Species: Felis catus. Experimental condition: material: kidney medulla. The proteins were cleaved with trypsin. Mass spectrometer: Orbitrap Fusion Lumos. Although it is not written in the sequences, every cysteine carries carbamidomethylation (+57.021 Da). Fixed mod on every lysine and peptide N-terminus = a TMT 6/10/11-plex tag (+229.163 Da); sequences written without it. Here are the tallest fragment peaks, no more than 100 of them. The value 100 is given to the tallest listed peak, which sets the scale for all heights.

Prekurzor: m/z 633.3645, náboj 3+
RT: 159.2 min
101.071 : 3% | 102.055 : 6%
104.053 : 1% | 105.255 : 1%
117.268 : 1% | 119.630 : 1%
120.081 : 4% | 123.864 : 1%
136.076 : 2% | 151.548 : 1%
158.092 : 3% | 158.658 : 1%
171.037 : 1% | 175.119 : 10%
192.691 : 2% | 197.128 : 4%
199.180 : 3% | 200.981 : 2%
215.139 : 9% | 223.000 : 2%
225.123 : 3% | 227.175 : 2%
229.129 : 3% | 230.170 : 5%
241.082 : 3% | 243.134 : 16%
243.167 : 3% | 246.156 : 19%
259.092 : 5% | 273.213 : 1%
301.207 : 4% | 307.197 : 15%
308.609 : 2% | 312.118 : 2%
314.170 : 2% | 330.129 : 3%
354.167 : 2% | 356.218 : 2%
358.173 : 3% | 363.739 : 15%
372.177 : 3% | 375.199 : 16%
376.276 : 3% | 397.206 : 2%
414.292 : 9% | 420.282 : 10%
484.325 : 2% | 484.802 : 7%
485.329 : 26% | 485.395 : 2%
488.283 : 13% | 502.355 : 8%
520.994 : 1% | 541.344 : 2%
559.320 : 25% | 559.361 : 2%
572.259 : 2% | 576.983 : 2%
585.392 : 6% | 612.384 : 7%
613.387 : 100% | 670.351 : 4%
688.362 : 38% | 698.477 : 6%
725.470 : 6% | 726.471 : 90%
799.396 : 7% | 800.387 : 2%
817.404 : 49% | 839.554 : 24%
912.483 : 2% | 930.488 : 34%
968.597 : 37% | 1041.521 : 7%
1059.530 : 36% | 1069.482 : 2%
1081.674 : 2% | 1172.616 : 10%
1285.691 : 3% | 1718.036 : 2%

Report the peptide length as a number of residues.
15 residues.

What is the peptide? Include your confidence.
ALAQLLELEEALEAR
P(correct): 99%
Alternatives: n/a

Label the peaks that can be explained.
imm. Q 101.071, imm. E 102.055, y_1-NH3 158.092, y_1 175.119, internal-LL-CO 199.180, internal-LE-CO 215.139, internal-LE-H2O 225.123, internal-LL 227.175, y_2-NH3 229.129, whole tag 230.170, internal-EE-H2O 241.082, internal-LE 243.134, y_2 246.156, internal-EE 259.092, a_1 273.213, b_1 301.207, internal-EEA-H2O 312.118, internal-EAL 314.170, internal-EEA 330.129, internal-ELE-H2O 354.167, internal-LLE 356.218, y_3-NH3 358.173, internal-ELE 372.177, y_3 375.199, b_2 414.292, b_3 485.329, y_4 488.283, y_5 559.320, a_4 585.392, b_4 613.387, y_6-H2O 670.351, y_6 688.362, a_5 698.477, b_5 726.471, y_7-H2O 799.396, y_7 817.404, b_6 839.554, y_8-H2O 912.483, y_8 930.488, b_7 968.597, y_9-H2O 1041.521, y_9 1059.530, b_8 1081.674, y_10 1172.616, y_11 1285.691

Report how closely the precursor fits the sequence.
The calculated m/z comes out at 633.3647, for an error of -0.3 ppm.

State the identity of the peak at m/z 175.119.
The signal at m/z 175.119 is annotated y_1: the last residue (R), charge 1+.